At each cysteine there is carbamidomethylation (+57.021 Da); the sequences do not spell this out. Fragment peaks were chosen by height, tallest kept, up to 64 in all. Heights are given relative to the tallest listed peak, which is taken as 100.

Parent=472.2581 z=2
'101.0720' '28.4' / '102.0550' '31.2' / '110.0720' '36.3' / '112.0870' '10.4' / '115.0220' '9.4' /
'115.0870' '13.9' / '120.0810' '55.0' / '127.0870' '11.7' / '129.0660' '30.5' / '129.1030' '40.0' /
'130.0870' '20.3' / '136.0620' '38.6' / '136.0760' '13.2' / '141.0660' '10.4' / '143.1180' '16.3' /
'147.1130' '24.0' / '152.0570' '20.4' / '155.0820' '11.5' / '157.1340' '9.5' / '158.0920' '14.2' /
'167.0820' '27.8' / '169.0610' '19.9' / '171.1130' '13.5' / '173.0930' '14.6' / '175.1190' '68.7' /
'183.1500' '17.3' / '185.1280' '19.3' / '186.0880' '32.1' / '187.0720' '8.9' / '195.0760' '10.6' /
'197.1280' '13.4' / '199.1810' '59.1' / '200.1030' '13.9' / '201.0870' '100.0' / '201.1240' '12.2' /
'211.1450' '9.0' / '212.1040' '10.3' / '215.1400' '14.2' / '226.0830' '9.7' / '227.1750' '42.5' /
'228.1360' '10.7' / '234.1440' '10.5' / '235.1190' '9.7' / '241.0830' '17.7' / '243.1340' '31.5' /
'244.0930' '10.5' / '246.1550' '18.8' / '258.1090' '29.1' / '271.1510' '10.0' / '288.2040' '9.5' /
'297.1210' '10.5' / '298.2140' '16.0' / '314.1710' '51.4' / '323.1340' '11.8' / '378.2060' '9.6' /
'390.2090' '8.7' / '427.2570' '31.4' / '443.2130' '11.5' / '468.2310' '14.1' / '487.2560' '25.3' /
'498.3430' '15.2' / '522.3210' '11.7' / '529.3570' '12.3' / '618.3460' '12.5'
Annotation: a1 102.0550, y1-H2O 129.1030, y1-NH3 130.0870, y1 147.1130, a2 215.1400, b2 243.1340, b4 443.2130
Proposed sequence: ELEAPKEK
Match confidence: high
PTMs: none; Formula: C41H70N10O15; Precursor mass error: -0.6 ppm; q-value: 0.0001; From protein: E3 ubiquitin-protein ligase TOM1-like (B11B22.010, Q9P4Z1); Organism: Neurospora crassa; Observed mass: 942.502 Da; Residues the ladder does not order: E1-L2, E3-A4, P5-E7

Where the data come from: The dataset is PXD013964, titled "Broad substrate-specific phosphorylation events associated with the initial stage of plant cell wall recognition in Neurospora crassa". The sample comes from Neurospora crassa. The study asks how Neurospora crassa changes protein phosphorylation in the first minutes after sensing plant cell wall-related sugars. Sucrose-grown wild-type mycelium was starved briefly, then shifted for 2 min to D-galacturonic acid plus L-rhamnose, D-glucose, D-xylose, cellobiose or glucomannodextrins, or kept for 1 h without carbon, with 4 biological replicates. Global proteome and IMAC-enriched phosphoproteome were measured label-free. Digestion enzyme: trypsin. Data acquired on Q Exactive.